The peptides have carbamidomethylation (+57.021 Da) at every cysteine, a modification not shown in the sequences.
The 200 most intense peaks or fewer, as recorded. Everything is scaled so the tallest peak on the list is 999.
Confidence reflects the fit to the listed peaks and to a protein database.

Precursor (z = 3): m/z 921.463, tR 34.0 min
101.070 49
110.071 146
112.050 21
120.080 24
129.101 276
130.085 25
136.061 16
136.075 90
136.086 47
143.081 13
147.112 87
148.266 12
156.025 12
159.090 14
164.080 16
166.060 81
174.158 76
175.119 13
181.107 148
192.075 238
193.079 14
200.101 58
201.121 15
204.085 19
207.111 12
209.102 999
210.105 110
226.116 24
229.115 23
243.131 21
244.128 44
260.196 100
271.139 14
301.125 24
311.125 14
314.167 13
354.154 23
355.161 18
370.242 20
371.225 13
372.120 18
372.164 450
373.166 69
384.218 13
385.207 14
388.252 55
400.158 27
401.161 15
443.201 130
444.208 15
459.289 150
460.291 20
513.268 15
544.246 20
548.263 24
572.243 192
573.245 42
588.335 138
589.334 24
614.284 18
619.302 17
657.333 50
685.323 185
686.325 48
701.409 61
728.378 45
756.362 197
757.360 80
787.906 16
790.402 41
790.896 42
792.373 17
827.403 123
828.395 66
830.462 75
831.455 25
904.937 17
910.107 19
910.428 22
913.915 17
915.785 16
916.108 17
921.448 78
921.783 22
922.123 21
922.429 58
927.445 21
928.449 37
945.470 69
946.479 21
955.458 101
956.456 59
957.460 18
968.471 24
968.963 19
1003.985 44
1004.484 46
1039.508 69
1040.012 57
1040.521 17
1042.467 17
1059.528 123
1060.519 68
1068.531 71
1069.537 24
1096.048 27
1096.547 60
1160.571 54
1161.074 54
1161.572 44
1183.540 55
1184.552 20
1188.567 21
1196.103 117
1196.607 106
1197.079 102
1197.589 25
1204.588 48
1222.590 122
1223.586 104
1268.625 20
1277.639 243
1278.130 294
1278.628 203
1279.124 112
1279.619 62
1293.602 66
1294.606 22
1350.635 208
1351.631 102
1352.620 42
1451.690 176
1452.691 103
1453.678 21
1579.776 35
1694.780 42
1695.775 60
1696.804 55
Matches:
#1 AHYAELAAQIDKTGAYNDEIEAQLK (confidence 0.99)
Modifications: none
Calculated monoisotopic mass: 2761.3559 Da
Share of listed intensity explained: 82%
Bonds covered: 23 of 24
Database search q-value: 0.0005
From protein: ATP synthase subunit alpha (atpA, Q9KNH3)
Protein positions: 477-501
Protein's organism: Vibrio cholerae
Observed mass: 2761.367 Da
Order taken from the database: A1-H2
Marked peaks: 147.112 [y1+ +K] | 260.196 [y2+ +L] | 388.252 [y3+ +Q] | 459.289 [y4+ +A] | 588.335 [y5+ +E] | 701.409 [y6+ +I] | 830.462 [y7+ +E] | 945.470 [y8+ +D] | 1059.528 [y9+ +N] | 1222.590 [y10+ +Y] | 1293.602 [y11+ +A] | 1350.635 [y12+ +G] | 1451.690 [y13+ +T] | 1579.776 [y14+ +K] | 790.402 [y14++] | 1694.780 [y15+ +D] | 968.471 [y17++ +QI] | 1003.985 [y18++ +A] | 1039.508 [y19++ +A] | 1096.048 [y20++ +L] | 1160.571 [y21++ +E] | 1196.103 [y22++ +A] | 1277.639 [y23++ +Y] | 209.102 [b2+ +AH] | 372.164 [b3+ +Y] | 443.201 [b4+ +A] | 572.243 [b5+ +E] | 685.323 [b6+ +L] | 756.362 [b7+ +A] | 827.403 [b8+ +A] | 955.458 [b9+ +Q] | 1068.531 [b10+ +I] | 129.101 [y1-H2O+] | 130.085 [y1-NH3+] | 370.242 [y3-H2O+] | 371.225 [y3-NH3+] | 928.449 [y8-NH3+] | 1204.588 [y10-H2O+] | 1268.625 [y23-H2O++] | 354.154 [b3-H2O+] | 181.107 [a2+] | 544.246 [a5+] | 657.333 [a6+] | 915.785 [p-NH3+++] | 921.448 [p+++] | 143.081 [internal-AA] | 200.101 [internal-AQ] | 201.121 [internal-ID-CO] | 229.115 [internal-ID] | 243.131 [internal-EL] | 244.128 [internal-DK] | 271.139 [internal-AAQ] | 301.125 [internal-HY] | 314.167 [internal-AEL] | 385.207 [internal-AELA] | 101.070 [Q immonium] | 110.071 [H immonium] | 136.075 [Y immonium] | 210.105 [b2+ isotope] | 373.166 [b3+ isotope] | 444.208 [b4+ isotope] | 460.291 [y4+ isotope] | 573.245 [b5+ isotope] | 589.334 [y5+ isotope] | 686.325 [b6+ isotope] | 757.360 [b7+ isotope] | 921.783 [p+++ isotope] | 922.123 [p+++ 2nd isotope] | 946.479 [y8+ isotope] | 956.456 [b9+ isotope] | 957.460 [b9+ 2nd isotope] | 1004.484 [y18++ isotope] | 1040.012 [y19++ isotope] | 1040.521 [y19++ 2nd isotope] | 1069.537 [b10+ isotope] | 1096.547 [y20++ isotope] | 1161.074 [y21++ isotope] | 1161.572 [y21++ 2nd isotope] | 1196.607 [y22++ isotope] | 1223.586 [y10+ isotope] | 1278.130 [y23++ isotope] | 1278.628 [y23++ 2nd isotope] | 1279.124 [y23++ 3rd isotope] | 1294.606 [y11+ isotope] | 1351.631 [y12+ isotope] | 1452.691 [y13+ isotope] | 1695.775 [y15+ isotope]

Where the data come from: Sample: Vibrio cholerae O1 biovar El Tor str. N16961. Co-immunoprecipitation proteomics to identify proteins binding the small protein VcdP in Vibrio cholerae. Wild-type cells carrying an empty vector control or a SPA-tagged VcdP over-expression plasmid were pulled down with anti-FLAG antibody, in three replicates each. Sample details: material: cell lysate immunoprecipitate; genotype: wild type with SPA-tagged vcdP over-expression plasmid; treatment: anti-FLAG pull-down; medium: LB; time: mid-log phase. Digested with trypsin. Tandem mass spectra were obtained on Q Exactive Plus by means of HCD fragmentation.